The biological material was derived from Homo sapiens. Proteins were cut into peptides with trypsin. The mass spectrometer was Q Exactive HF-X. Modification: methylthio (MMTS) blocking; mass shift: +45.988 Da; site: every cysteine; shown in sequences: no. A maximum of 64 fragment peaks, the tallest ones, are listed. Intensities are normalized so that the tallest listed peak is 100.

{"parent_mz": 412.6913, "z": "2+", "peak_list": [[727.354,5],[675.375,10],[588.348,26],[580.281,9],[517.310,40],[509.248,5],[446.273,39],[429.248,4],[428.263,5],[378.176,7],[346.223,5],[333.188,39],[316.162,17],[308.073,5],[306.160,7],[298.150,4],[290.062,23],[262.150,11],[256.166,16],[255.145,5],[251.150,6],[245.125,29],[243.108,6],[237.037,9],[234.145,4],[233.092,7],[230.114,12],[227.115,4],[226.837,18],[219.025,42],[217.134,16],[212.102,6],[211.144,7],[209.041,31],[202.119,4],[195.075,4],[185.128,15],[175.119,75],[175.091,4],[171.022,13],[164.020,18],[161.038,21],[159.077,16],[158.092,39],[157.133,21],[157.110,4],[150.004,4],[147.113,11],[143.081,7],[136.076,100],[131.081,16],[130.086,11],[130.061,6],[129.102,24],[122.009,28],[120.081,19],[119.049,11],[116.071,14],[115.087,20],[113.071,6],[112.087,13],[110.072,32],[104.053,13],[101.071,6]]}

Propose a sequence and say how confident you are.
CSAALASR
Chance of being right: 99%

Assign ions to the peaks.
[(112.09, "imm R-17"), (115.09, "AA-28 internal"), (122.01, "a1"), (131.08, "SA-28 internal"), (143.08, "AA internal"), (157.11, "y1-18"), (157.13, "AL-28 internal"), (158.09, "y1-17"), (159.08, "SA internal"), (175.12, "y1"), (185.13, "AL internal"), (209.04, "a2"), (212.10, "SAA-18 internal"), (219.03, "b2-18"), (230.11, "SAA internal"), (237.04, "b2"), (245.13, "y2-17"), (256.17, "AAL internal"), (262.15, "y2"), (290.06, "b3-18"), (308.07, "b3"), (316.16, "y3-17"), (333.19, "y3"), (428.26, "y4-18"), (429.25, "y4-17"), (446.27, "y4"), (517.31, "y5"), (588.35, "y6"), (675.38, "y7")]

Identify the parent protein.
Vitamin K epoxide reductase complex subunit 1-like protein 1 (VKORC1L1, Q8N0U8), residues 58 to 65.

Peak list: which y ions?
y1, y2, y3, y4, y5, y6 and y7.

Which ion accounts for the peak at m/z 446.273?
The ion at m/z 446.273 is y4, corresponding to the last 4 residues (LASR), charge 1+.

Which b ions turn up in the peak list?
b2 and b3.